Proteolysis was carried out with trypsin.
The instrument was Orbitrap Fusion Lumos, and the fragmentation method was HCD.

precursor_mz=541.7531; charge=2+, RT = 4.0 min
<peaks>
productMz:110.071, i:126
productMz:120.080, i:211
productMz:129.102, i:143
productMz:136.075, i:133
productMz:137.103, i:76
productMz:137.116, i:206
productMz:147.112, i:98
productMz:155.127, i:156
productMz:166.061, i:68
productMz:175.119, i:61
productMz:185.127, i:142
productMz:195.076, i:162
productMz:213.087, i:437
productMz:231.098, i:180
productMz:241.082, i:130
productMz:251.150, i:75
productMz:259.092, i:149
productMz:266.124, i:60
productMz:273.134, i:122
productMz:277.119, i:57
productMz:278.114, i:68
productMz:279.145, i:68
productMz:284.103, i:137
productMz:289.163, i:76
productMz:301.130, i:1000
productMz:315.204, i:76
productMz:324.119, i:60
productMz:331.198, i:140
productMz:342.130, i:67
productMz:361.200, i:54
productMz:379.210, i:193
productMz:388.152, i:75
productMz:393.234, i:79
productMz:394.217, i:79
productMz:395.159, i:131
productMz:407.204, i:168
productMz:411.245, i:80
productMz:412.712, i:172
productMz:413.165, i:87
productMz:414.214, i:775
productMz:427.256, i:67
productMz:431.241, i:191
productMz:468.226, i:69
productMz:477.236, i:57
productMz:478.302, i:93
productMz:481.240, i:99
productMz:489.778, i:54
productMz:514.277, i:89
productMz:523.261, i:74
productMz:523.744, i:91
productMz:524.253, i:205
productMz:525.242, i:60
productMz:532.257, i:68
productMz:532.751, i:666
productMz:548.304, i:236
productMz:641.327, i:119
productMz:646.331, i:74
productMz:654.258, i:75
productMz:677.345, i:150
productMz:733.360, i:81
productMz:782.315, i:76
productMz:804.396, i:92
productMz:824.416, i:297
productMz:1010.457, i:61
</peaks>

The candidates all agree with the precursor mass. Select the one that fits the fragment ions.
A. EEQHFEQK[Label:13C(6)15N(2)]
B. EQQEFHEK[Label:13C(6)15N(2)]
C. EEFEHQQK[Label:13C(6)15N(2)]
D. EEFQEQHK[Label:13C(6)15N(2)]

EEFEHQQK[Label:13C(6)15N(2)], choice C.

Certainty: 99%
Interpreted peaks:
precursor-H2O^2 532.751
y6 824.416
y4 548.304
F immonium 120.080
y1-H2O 137.116
a2 231.098
y6^2 412.712
y1 155.127
y5 677.345
b2 259.092
b2-H2O 241.082
H immonium 110.071
y3 411.245
y3-NH3 394.217
y3-H2O 393.234
b6-H2O 782.315
b5-H2O 654.258
b3-H2O 388.152
y7-H2O^2 468.226
y7^2 477.236